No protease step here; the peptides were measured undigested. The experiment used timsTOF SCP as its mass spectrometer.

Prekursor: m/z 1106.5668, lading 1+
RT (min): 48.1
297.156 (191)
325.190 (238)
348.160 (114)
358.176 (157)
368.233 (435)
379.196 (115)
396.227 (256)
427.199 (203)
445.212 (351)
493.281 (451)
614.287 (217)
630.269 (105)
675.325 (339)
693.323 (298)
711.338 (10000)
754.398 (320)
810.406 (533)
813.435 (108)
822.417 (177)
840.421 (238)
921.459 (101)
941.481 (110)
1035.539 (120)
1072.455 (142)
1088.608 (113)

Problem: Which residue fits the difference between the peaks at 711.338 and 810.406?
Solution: Subtraction gives 99.068, which matches the residue mass of valine (V) (99.068).

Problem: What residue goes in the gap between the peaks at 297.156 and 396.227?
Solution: For a gap of 99.071, the match is valine (V), with residue mass 99.068.

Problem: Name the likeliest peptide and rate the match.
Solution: APQVPPYSTF (99%)

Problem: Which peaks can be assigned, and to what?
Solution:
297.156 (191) [b3]
325.190 (238) [internal-PQV]
348.160 (114) [internal-PYS]
358.176 (157) [internal-PPY]
368.233 (435) [a4]
379.196 (115) [none]
396.227 (256) [b4]
427.199 (203) [none]
445.212 (351) [internal-PPYS]
493.281 (451) [b5]
614.287 (217) [y5]
630.269 (105) [none]
675.325 (339) [none]
693.323 (298) [y6-H2O]
711.338 (10000) [y6]
754.398 (320) [none]
810.406 (533) [y7]
813.435 (108) [none]
822.417 (177) [b8-H2O]
840.421 (238) [b8]
921.459 (101) [none]
941.481 (110) [b9]
1035.539 (120) [y9]
1072.455 (142) [none]
1088.608 (113) [none]

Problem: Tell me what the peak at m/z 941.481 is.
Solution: m/z 941.481 corresponds to b9, i.e. the first 9 residues (APQVPPYST), charge 1+.

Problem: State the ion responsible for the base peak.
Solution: The signal at m/z 711.338 is annotated y6: the last 6 residues (PPYSTF), charge 1+.